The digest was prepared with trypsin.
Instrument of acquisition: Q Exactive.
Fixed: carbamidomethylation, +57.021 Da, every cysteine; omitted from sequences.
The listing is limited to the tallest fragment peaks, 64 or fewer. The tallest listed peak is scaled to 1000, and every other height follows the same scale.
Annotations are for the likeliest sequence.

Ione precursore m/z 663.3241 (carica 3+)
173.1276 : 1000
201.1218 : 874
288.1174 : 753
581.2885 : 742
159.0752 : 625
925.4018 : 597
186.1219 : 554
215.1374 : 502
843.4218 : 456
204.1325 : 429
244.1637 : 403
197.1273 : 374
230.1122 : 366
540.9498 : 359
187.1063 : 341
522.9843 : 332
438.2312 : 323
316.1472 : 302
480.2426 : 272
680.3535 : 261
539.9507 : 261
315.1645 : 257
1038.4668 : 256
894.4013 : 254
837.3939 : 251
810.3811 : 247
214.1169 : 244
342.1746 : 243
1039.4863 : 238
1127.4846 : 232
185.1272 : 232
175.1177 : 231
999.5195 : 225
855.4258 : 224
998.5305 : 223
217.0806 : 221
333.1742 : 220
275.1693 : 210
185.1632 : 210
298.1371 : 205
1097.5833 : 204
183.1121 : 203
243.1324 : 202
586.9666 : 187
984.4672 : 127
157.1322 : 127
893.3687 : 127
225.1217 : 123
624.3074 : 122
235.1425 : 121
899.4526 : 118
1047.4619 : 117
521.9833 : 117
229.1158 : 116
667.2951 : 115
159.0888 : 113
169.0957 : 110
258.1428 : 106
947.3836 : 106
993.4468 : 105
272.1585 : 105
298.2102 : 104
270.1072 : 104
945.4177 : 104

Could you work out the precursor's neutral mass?
From (m/z − 1.00728) × 3 we get 1986.950 Da.

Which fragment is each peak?
173.13 = a(2), 201.12 = b(2), 581.29 = y(5), 186.12 = y(2)-H2O, 843.42 = y(7), 204.13 = y(2), 187.11 = y(2)-NH3, 316.15 = b(3), 480.24 = y(4), 680.35 = y(6), 315.16 = y(3)-H2O, 894.40 = y(16)++, 999.52 = y(9), 333.17 = y(3), 298.14 = b(3)-H2O, 183.11 = b(2)-H2O

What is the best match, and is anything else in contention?
- VTDVESKDDGVYVTFEGK - very high